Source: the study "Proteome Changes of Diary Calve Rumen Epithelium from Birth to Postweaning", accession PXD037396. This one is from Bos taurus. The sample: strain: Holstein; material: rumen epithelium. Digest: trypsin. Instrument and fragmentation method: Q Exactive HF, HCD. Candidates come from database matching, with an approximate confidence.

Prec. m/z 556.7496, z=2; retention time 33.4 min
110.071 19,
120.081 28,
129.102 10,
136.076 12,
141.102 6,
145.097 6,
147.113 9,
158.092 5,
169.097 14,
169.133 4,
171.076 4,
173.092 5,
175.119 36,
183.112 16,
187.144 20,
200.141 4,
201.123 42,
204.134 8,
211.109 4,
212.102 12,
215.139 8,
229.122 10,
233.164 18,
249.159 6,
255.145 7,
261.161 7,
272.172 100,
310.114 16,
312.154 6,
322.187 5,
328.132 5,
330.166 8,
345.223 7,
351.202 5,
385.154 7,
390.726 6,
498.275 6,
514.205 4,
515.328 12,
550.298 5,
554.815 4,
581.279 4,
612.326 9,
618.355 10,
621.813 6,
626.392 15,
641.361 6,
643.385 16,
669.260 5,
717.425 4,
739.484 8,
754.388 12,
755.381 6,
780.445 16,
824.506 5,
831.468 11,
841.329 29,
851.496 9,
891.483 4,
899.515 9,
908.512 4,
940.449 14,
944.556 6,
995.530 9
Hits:
  C(pyrocam)IAGFHGDPR	60%
  none of these	40%
Fragment matches:
m/z 175.119: y1
m/z 272.172: y2
m/z 581.279: y5
m/z 328.132: b3
m/z 385.154: b4
m/z 841.329: b8
m/z 158.092: y1-NH3
m/z 255.145: y2-NH3
m/z 310.114: HGD internal
m/z 110.071: imm. H
m/z 120.081: imm. F